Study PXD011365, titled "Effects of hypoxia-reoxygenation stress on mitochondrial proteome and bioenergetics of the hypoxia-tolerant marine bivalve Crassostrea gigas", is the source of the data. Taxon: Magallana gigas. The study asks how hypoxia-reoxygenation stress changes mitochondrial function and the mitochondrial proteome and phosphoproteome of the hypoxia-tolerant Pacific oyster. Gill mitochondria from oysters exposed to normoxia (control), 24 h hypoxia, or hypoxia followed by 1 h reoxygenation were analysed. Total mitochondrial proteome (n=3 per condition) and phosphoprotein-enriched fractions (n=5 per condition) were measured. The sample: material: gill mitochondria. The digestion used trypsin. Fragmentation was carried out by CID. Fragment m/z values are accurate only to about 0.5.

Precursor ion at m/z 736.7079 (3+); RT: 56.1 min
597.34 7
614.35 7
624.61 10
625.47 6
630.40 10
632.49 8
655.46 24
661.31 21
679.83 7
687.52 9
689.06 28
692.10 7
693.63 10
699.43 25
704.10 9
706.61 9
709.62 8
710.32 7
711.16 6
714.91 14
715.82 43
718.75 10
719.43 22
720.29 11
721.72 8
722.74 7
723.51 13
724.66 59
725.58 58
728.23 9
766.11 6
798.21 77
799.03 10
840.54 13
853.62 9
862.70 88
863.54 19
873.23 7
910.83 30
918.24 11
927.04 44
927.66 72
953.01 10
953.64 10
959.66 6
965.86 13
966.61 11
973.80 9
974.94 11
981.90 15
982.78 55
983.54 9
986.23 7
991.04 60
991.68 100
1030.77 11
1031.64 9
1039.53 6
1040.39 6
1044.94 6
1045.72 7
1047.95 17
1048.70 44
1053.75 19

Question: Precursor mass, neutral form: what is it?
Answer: The expression (m/z − 1.00728) × 3 evaluates to 2207.102 Da.

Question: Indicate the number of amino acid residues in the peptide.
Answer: 18 residues.

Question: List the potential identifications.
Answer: INQEEFAEM[+15.9949]QLNITDIKR (0.99)

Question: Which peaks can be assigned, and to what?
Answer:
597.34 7 b5-NH3
614.35 7 n/a
624.61 10 y10++
625.47 6 n/a
630.40 10 n/a
632.49 8 y5
655.46 24 n/a
661.31 21 n/a
679.83 7 n/a
687.52 9 n/a
689.06 28 y11++
692.10 7 n/a
693.63 10 n/a
699.43 25 n/a
704.10 9 n/a
706.61 9 n/a
709.62 8 n/a
710.32 7 n/a
711.16 6 n/a
714.91 14 n/a
715.82 43 n/a
718.75 10 n/a
719.43 22 n/a
720.29 11 n/a
721.72 8 n/a
722.74 7 n/a
723.51 13 n/a
724.66 59 y12++
725.58 58 n/a
728.23 9 n/a
766.11 6 n/a
798.21 77 y13++
799.03 10 n/a
840.54 13 n/a
853.62 9 n/a
862.70 88 y14++
863.54 19 n/a
873.23 7 n/a
910.83 30 n/a
918.24 11 n/a
927.04 44 y15++
927.66 72 n/a
953.01 10 n/a
953.64 10 b16++
959.66 6 n/a
965.86 13 n/a
966.61 11 n/a
973.80 9 n/a
974.94 11 n/a
981.90 15 n/a
982.78 55 n/a
983.54 9 n/a
986.23 7 n/a
991.04 60 y16++
991.68 100 n/a
1030.77 11 n/a
1031.64 9 n/a
1039.53 6 n/a
1040.39 6 n/a
1044.94 6 n/a
1045.72 7 n/a
1047.95 17 y17++
1048.70 44 n/a
1053.75 19 n/a